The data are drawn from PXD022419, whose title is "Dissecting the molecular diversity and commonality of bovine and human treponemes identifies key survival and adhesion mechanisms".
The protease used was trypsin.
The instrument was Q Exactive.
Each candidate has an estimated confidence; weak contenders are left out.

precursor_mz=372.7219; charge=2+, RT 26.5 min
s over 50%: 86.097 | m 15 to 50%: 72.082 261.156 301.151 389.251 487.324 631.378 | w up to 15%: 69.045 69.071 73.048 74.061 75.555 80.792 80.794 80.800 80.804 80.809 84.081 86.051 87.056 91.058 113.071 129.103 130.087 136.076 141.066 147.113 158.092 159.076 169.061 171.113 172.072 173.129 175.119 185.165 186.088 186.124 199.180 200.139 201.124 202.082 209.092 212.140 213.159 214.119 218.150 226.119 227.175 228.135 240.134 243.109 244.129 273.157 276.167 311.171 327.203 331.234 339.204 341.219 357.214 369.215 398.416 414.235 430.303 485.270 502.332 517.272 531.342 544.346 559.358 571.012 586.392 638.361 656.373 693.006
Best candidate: ANGLLTR (good)
Molecular formula: C31H57N11O10
Precursor error: +0.3 ppm
Share of listed intensity explained: 31%
Bond coverage: 5 of 6
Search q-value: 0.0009
Observed mass: 743.429 Da
Residues the ladder does not order: A1-N2
Assignments: 74.061 imm(T); 86.097 imm(L/I); 87.056 imm(N); 158.092 a2; 169.061 b2-NH3; 175.119 y1; 186.088 b2; 243.109 b3; 276.167 y2; 389.251 y3; 502.332 y4; 559.358 y5; 656.373 y6-NH3
Probable second peptide in the scan: ISNVLAK [z=2] - 147.113 y1; 201.124 b2; 218.150 y2; 331.234 y3; 414.235 b4; 430.303 y4; 544.346 y5; 631.378 y6